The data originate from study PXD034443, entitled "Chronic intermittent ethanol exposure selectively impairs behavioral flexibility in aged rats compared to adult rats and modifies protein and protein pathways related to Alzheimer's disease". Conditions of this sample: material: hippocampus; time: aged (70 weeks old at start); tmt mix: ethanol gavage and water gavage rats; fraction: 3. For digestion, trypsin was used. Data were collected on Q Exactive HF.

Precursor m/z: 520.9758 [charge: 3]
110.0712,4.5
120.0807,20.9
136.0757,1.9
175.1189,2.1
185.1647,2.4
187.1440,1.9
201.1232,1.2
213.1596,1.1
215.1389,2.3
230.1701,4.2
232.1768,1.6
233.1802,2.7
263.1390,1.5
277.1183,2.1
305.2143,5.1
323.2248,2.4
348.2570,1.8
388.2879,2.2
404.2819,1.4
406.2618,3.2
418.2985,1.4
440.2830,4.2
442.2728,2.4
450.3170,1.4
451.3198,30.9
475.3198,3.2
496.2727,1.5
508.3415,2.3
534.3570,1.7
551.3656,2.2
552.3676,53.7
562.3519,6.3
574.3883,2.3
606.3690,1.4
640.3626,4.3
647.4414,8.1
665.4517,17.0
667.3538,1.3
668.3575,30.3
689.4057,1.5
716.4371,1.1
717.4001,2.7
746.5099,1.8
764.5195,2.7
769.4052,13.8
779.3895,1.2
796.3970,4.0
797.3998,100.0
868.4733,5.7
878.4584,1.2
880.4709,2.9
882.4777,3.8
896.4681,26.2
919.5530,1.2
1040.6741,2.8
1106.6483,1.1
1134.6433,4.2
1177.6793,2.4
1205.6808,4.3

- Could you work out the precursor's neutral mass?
  1559.906 Da [(m/z − 1.00728) × 3].

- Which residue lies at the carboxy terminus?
  Lysine (K).

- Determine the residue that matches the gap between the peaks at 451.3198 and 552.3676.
  Observed difference: 101.0478. Matching residue: threonine (T). Residue mass: 101.0477.

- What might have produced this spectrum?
  [+304.2071]-TDFEVLTK[+304.2071] [firm, 99%]

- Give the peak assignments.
  120.08 -> imm(F) | 185.16 -> int VL-CO | 187.14 -> int LT-CO | 213.16 -> int VL | 215.14 -> int LT | 277.12 -> int FE | 305.21 -> cleaved tag | 406.26 -> b1 | 451.32 -> y1 | 534.36 -> y2-H2O | 552.37 -> y2 | 640.36 -> a3 | 647.44 -> y3-H2O | 665.45 -> y3 | 668.36 -> b3 | 746.51 -> y4-H2O | 764.52 -> y4 | 769.41 -> a4 | 779.39 -> b4-H2O | 797.40 -> b4 | 868.47 -> a5 | 878.46 -> b5-H2O | 896.47 -> b5

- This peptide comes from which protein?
  Dual specificity mitogen-activated protein kinase kinase 7 (Map2k7, Q4KSH7), residues 327 to 334.